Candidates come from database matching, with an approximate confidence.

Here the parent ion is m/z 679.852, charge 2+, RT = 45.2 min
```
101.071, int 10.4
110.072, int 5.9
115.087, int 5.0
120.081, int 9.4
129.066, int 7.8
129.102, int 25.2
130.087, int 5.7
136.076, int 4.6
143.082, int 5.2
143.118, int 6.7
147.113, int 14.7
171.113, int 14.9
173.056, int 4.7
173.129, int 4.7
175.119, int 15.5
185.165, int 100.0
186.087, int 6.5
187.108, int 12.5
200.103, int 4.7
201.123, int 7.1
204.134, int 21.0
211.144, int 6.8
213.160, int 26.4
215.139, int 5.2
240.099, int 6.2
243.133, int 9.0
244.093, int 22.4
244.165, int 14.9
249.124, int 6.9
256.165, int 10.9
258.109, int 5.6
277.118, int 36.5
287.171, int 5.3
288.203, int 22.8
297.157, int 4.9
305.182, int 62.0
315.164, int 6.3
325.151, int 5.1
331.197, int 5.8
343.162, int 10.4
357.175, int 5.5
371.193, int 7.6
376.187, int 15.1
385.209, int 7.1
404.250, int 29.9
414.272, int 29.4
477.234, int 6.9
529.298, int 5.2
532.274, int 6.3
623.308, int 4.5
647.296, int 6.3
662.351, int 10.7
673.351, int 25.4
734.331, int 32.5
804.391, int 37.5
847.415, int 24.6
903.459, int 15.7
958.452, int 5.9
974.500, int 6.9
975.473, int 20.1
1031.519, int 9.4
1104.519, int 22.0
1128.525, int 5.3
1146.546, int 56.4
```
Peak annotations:
mz,ion
129.102,y1-H2O
130.087,y1-NH3
147.113,y1
185.165,a2
213.160,b2
244.093,internal N[Deamidated]GA
343.162,internal VN[Deamidated]GA
385.209,b4
414.272,y4
529.298,y5
623.308,y13^2
673.351,y7
804.391,y8
903.459,y9
974.500,y10
1031.519,y11
1128.525,y12-H2O
1146.546,y12
Candidates:
* LVN[Deamidated]GAVMGSDGPIK	high
Chemical formula: C58H99N15O20S
Share of listed intensity explained: 42%
From protein: Cytochrome c (MXAN_5402, Q1D1C4)

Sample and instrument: The sample was taken from Myxococcus xanthus DK 1622. Conditions of this sample: strain: DK1622 derivative. Digest: trypsin. The instrument used was Q Exactive.